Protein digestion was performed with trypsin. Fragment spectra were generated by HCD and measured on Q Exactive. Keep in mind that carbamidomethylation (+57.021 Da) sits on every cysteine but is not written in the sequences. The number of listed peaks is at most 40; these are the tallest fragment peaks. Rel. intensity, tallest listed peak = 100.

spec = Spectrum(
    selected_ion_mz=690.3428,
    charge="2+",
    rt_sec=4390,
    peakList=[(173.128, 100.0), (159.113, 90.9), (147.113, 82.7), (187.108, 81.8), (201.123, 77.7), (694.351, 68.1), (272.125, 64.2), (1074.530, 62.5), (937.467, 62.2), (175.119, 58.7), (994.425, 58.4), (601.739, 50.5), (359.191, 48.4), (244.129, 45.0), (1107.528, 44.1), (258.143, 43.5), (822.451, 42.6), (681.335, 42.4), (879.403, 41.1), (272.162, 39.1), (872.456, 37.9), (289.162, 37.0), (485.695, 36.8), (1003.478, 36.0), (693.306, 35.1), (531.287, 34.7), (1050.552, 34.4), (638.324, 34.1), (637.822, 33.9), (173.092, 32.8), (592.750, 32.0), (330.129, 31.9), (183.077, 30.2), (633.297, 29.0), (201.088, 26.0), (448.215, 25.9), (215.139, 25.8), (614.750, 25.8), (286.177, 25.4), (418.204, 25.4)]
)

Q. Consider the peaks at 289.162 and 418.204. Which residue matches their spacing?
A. The step is 129.042; glutamate (E) has residue mass 129.043 and matches it.

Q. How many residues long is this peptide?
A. 11 amino acid residues.

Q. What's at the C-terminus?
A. R (arginine).

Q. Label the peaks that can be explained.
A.
173.092	a2
175.119	y1
183.077	b2-H2O
201.088	b2
289.162	y2
330.129	b3
418.204	y3
531.287	y4
681.335	precursor-H2O 2+
694.351	y5
822.451	y6
937.467	y7
1050.552	y8

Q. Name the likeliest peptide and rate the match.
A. EAELDKYLENR
Match confidence: 99%

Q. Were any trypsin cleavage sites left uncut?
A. It contains 1, located after K6.

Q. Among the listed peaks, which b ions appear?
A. b2 and b3.

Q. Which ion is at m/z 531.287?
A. Ion: y4. m/z: 531.287. Corresponds to the last 4 residues (LENR), charge 1+.

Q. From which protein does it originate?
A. Protein phosphatase 1A (Ppm1a, P20650), residues 305 to 315.